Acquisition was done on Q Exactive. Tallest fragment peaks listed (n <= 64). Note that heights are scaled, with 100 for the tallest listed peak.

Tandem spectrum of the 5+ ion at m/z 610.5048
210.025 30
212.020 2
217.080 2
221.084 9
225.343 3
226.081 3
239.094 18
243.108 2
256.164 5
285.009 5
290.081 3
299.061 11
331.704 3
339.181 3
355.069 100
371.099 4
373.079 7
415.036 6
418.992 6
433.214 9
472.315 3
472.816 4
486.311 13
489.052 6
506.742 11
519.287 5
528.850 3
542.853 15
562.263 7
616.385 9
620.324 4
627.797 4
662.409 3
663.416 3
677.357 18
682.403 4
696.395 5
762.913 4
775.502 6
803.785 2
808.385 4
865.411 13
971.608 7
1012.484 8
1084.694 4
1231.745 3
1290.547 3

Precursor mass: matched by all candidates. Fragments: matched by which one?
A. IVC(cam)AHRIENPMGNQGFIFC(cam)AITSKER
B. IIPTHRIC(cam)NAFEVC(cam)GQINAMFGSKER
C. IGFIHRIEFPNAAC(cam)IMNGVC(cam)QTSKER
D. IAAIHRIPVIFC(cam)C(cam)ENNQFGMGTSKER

Answer D: IAAIHRIPVIFC(cam)C(cam)ENNQFGMGTSKER. Match counts for b and y ions: 2 for A, 1 for B, 2 for C and 21 for D.

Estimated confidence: 99%
Assignments: 256.164 = b3; 331.704 = b6 2+; 339.181 = y6 2+; 433.214 = y8 2+; 486.311 = b9 2+; 506.742 = y9 2+; 519.287 = y4; 542.853 = b10 2+; 562.263 = y10-NH3 2+; 616.385 = b11 2+; 620.324 = y5; 627.797 = y11 2+; 662.409 = b6; 677.357 = y6; 696.395 = b12 2+; 775.502 = b7; 808.385 = y7; 865.411 = y8; 971.608 = b9; 1012.484 = y9; 1084.694 = b10; 1231.745 = b11